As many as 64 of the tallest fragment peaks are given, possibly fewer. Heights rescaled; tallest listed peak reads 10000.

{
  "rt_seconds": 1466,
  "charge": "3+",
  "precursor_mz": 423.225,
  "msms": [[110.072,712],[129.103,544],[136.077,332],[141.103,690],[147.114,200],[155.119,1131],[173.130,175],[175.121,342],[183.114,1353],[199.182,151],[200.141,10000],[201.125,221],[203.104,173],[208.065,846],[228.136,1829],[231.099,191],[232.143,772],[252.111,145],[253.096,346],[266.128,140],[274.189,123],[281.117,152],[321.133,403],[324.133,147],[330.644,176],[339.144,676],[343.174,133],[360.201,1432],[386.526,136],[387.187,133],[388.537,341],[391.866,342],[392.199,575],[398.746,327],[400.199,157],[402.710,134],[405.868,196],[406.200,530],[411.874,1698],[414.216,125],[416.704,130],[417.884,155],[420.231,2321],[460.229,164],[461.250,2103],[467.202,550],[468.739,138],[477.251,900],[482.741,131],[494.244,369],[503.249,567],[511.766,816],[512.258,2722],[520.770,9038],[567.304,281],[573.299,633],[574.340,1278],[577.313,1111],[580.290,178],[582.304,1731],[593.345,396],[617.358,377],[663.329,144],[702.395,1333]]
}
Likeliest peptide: NISNHQLTQGR [high, 99%]
Formula: C51H86N20O18; Monoisotopic mass: 1266.6429 Da; Matched intensity: 73%; Organism: Homo sapiens; Precursor neutral mass: 1266.653 Da; Order not shown by the fragments: none
What each peak is:
  175.121 y1
  232.143 y2
  360.201 y3
  461.250 y4
  574.340 y5
  702.395 y6
  420.231 y7++
  477.251 y8++
  520.770 y9++
  577.313 y10++
  228.136 b2
  343.174 y3-NH3
  468.739 y8-NH3++
  511.766 y9-H2O++
  512.258 y9-NH3++
  200.141 a2
  173.130 internal IS-CO
  183.114 internal IS-H2O
  201.125 internal IS
  252.111 internal NH
  266.128 internal HQ
  321.133 internal SNH-H2O
  339.144 internal SNH
  467.202 internal SNHQ
  110.072 imm H

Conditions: Species sampled: Homo sapiens. MS2 fragmentation method: HCD.